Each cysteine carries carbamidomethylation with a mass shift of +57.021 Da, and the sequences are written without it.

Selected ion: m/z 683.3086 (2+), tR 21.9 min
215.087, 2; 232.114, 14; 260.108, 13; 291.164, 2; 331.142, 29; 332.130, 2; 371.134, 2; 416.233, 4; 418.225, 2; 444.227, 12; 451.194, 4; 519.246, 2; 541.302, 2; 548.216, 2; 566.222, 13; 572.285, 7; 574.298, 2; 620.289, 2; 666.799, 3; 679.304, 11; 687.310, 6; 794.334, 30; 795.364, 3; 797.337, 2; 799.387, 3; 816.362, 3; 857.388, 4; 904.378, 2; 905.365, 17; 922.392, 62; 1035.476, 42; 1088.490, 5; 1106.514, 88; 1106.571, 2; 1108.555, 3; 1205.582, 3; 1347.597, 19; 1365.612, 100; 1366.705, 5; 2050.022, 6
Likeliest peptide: CVAIQDIDCSGK
Estimated confidence: confident, 99%
Share of listed intensity explained: 87%
Bond coverage: 9 of 11
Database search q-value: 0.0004
Measured neutral mass: 1364.603 Da
Fragment matches:
| m/z | ion |
|---|---|
| 1365.612 | parent |
| 1106.514 | y10 |
| 922.392 | y8 |
| 1035.476 | y9 |
| 794.334 | y7 |
| 331.142 | b3 |
| 905.365 | y8-NH3 |
| 232.114 | a2 |
| 566.222 | y5 |
| 260.108 | b2 |
| 444.227 | b4 |
| 679.304 | y6 |
| 572.285 | b5 |
| 687.310 | b6 |
| 416.233 | a4 |
| 451.194 | y4 |
| 1205.582 | y11 |
| 548.216 | y5-H2O |
| 904.378 | y8-H2O |
| 291.164 | y3 |

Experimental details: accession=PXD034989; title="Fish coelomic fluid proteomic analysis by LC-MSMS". Proteins were subjected to digestion with trypsin. Spectra were acquired on timsTOF Pro.